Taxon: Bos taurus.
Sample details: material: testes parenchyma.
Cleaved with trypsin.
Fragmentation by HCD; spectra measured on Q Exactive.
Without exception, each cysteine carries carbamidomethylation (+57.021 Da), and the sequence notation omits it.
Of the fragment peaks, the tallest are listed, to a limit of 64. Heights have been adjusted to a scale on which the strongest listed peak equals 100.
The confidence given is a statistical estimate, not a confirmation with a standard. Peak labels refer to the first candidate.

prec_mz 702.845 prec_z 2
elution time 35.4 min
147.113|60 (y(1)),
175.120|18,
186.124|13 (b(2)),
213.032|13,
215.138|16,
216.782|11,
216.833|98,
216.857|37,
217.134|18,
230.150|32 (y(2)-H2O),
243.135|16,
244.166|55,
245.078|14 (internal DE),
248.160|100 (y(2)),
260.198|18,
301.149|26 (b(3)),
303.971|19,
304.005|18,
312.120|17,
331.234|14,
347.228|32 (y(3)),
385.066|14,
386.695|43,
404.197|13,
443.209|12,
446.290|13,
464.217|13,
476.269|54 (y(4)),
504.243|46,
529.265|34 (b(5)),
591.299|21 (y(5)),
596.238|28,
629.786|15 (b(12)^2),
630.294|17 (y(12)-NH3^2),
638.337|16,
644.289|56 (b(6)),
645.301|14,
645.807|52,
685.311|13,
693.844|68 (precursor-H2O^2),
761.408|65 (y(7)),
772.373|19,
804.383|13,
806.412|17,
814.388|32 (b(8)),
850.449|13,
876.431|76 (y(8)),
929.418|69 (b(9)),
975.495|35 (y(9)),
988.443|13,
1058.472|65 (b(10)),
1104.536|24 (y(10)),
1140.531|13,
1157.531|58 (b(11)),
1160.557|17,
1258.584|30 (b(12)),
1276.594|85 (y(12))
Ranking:
- KGDEVDGIDEVTK: 0.99
Modifications: none
Intensity explained: 59%
Cleavages seen: 11 of 12
Protein: Poly [ADP-ribose] polymerase 1 (PARP1, P18493)
Residues: 212-224
Protein's organism: Bos taurus